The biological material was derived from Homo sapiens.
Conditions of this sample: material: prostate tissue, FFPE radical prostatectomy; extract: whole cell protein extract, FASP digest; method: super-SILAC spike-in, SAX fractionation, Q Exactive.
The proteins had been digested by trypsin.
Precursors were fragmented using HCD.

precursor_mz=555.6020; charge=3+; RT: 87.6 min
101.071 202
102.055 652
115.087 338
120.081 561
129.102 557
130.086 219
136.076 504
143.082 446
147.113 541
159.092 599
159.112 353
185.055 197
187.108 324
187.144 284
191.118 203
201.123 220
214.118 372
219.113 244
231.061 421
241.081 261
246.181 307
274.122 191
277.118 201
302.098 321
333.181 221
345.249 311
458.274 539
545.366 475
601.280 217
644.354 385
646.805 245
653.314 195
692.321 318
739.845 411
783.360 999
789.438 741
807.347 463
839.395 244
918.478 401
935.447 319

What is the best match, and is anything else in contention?
VSWEEVKN[Deamidated]EMVGEK (confident)

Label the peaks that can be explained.
immonium E	102.06
y1-H2O	129.10
y1-NH3	130.09
y1	147.11
immonium W	159.09
a2	159.11
b2	187.11
y3	333.18
y11^2	646.81
y6	692.32
y12^2	739.85
y13^2	783.36
y7	807.35
y8	935.45